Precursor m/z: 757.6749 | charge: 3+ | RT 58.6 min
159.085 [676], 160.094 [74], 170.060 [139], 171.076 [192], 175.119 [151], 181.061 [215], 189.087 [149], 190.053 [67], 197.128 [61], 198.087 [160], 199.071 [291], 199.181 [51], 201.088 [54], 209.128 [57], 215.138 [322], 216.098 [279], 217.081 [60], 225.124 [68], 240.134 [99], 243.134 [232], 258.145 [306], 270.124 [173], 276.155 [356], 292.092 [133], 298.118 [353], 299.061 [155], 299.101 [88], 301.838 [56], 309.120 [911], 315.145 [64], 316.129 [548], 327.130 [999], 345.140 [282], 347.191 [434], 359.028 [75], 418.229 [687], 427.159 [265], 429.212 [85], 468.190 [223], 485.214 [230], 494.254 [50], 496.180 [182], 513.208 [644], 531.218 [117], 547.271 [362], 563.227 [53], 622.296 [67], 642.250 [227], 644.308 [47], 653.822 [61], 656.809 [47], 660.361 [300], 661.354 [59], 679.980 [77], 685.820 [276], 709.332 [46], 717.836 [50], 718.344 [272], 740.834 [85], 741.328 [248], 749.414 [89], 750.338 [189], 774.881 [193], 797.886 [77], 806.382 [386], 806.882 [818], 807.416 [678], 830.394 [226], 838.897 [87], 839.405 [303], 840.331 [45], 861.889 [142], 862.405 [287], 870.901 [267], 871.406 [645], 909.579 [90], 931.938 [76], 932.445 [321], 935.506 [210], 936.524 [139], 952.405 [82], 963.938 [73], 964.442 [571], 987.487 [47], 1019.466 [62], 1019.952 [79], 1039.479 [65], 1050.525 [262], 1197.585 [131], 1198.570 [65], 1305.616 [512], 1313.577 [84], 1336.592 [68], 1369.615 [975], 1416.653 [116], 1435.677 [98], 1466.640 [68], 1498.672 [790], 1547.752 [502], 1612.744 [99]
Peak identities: 276.155 is y2 +EK; 347.191 is y3 +A; 418.229 is y4 +A; 547.271 is y5 +E; 660.361 is y6 +L; 807.416 is y7 +F; 935.506 is y8 +K; 1197.585 is y10 +M[+15.9949]D; 656.809 is y11++ +D; 1369.615 is y12 +G; 1498.672 is y13 +E; 806.382 is y14++ +L; 870.901 is y15++ +E; 963.938 is y16++ +W; 217.081 is b2 +ES; 345.140 is b3 +Q; 531.218 is b4 +W; 258.145 is y2-H2O; 740.834 is y13-H2O++; 741.328 is y13-NH3++; 1547.752 is y14-CH4SO; 861.889 is y15-H2O++; 931.938 is y16-CH4SO++; 1019.466 is y17-NH3++; 199.071 is b2-H2O; 327.130 is b3-H2O; 513.208 is b4-H2O; 642.250 is b5-H2O; 189.087 is a2; 198.087 is SQ-H2O internal; 201.088 is EA internal; 215.138 is EL-CO internal; 216.098 is SQ internal; 225.124 is EL-H2O internal; 243.134 is EL internal; 298.118 is WE-H2O internal; 315.145 is QW internal; 316.129 is WE internal; 429.212 is WEL internal
Possible peptides:
1. ESQWELEGDM[+15.9949]DKFLEAAEK [almost certain]
Precursor error: -0.9 ppm | Matched intensity: 52% | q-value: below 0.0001 | Neutral mass: 2270.003 Da

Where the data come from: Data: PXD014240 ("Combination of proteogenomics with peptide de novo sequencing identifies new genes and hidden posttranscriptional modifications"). Origin (species): Sordaria macrospora. Experimental condition: strain: R19027 (wild type); genotype: wild type; genome: PRJNA391581; material: mycelium; time: 7 days; medium: BMM liquid medium; method: trypsin digestion, pH 8. Digested with trypsin.